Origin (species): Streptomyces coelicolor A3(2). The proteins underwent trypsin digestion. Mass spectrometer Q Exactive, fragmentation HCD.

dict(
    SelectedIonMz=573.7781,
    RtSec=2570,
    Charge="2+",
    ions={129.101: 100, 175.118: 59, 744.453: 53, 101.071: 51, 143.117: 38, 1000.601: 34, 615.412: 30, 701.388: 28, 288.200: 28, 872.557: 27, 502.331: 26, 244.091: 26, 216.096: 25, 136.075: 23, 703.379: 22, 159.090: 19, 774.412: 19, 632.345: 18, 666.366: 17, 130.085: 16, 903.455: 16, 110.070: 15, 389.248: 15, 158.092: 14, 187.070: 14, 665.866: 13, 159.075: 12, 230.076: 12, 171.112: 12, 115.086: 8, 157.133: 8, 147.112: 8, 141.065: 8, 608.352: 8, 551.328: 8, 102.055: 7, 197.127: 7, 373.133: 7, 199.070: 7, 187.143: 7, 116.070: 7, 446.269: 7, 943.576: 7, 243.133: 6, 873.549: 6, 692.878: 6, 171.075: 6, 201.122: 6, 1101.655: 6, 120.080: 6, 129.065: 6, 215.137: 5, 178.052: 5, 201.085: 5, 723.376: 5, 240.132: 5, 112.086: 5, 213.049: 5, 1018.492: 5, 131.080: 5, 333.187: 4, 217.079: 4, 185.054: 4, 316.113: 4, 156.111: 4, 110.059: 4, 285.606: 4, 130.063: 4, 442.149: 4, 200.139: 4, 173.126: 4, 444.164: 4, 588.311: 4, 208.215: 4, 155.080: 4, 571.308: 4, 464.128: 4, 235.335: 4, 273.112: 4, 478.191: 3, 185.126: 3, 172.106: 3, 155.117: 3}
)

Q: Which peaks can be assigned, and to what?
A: 175.118: y1 | 333.187: y3 | 446.269: y4 | 632.345: y5 | 703.379: y6 | 774.412: y7 | 903.455: y8 | 1018.492: y9 | 129.065: b1 | 244.091: b2 | 373.133: b3 | 444.164: b4 | 158.092: y1-17 | 101.071: a1 | 216.096: a2 | 316.113: int DEA | 102.055: imm. E | 112.086: imm. R-17 | 159.090: imm. W

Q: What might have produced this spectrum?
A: [+57.0215]-ADEAAWLSAR
Confidence: high

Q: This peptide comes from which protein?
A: Large ribosomal subunit protein uL4 (rplD, Q9L0D9), residues 161 to 170.

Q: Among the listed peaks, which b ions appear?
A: b1, b2, b3 and b4.